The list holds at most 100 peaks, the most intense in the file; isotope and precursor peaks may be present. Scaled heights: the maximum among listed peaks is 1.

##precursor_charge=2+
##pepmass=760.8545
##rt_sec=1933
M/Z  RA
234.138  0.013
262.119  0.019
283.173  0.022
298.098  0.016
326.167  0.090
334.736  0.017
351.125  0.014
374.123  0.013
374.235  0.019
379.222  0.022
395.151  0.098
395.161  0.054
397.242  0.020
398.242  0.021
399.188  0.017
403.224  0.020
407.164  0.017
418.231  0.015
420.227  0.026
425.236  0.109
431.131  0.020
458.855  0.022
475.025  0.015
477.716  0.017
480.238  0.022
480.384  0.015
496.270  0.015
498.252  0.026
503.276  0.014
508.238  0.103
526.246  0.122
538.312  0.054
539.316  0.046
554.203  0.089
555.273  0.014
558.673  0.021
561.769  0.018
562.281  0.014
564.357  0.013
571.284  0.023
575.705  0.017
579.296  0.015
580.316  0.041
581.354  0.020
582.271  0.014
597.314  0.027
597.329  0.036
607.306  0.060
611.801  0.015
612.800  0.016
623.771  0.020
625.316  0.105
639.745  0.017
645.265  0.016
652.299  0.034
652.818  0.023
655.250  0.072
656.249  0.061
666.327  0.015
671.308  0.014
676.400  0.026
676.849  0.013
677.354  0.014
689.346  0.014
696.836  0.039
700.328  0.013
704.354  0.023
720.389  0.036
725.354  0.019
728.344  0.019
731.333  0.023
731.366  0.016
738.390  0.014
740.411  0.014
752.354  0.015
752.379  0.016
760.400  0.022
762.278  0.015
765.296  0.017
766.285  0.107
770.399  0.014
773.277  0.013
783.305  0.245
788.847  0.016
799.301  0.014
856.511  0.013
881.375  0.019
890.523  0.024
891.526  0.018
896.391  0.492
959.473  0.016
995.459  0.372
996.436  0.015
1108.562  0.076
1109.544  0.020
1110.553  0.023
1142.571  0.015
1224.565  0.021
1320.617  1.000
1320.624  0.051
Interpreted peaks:
- 554.203: y(4)
- 655.250: y(5)
- 783.305: y(6)
- 896.391: y(7)
- 995.459: y(8)
- 1320.624: y(11)
- 526.246: b(5)
- 625.316: b(6)
- 738.390: b(7)
- 765.296: y(6)-H2O
- 766.285: y(6)-NH3
- 652.299: y(11)-NH3^2
- 395.151: b(4)-H2O
- 508.238: b(5)-H2O
- 607.306: b(6)-H2O
- 720.389: b(7)-H2O
- 498.252: a(5)
- 326.167: int PDL
- 425.236: int PDLV
- 656.249: y(5) M+1
Match: EAPDLVLQTC[Carbamidomethyl]C[Carbamidomethyl]SK (confident, 99%)
Chemical formula: C62H105N17O23S2 | Theoretical neutral mass: 1519.7011 Da | Bond coverage: 6 of 12 | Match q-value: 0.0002 | Protein match: von Willebrand factor (Vwf, Q8CIZ8) | Residues: 1660-1672 | Taxon: Mus musculus | Measured neutral mass: 1519.694 Da

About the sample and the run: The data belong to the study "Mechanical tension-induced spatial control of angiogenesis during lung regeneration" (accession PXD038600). Sample organism: Mus musculus. Sample conditions: strain: C57BL/6; material: lung; extract: extracellular matrix. The peptides come from proteins digested with trypsin. The instrument in this experiment was Q Exactive HF.